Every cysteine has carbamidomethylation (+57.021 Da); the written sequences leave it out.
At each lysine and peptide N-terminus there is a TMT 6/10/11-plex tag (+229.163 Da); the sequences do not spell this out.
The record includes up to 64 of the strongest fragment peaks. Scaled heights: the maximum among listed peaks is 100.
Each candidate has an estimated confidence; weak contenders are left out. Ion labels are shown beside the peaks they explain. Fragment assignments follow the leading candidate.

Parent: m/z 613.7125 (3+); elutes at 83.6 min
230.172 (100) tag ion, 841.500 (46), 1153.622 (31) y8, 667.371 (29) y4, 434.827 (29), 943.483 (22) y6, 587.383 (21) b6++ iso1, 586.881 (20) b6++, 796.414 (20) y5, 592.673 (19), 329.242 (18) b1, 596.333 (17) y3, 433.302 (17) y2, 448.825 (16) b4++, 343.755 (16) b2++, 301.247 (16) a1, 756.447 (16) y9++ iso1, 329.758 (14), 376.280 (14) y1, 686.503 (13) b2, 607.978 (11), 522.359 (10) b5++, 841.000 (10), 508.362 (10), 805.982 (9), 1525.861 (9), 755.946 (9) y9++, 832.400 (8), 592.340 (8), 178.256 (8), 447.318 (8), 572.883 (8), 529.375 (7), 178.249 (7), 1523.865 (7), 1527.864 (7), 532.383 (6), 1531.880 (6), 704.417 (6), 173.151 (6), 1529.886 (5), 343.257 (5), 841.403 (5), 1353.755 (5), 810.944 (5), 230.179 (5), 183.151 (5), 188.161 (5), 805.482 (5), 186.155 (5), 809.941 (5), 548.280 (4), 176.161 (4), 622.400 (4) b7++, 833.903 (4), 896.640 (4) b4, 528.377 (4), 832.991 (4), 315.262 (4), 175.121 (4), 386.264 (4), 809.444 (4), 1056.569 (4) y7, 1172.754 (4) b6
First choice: VKPIFEAM(+31.99)GK (prob. 90%)
Chemical formula: C76[13C]12H146N15[15N]3O21S
Theoretical neutral mass: 1838.0944 Da
Share of listed intensity explained: 55%
Cleavages seen: 9 of 9
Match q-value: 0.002
Protein: 6-phosphogluconate dehydrogenase NAD-binding (Dhaf_1318, B8G256)
Location: 151-160
Organism: Desulfitobacterium hafniense
Order not fixed by the main ion series: none

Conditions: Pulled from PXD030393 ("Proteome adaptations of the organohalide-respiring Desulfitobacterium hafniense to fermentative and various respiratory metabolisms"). Origin (species): Desulfitobacterium hafniense DCB-2. Sample details: strain: DCB-2; material: cells; extract: OFF-Gel peptide fraction; fraction: 11. Peptides were produced with trypsin as the protease. Instrument: Orbitrap Fusion Lumos; fragmentation: HCD.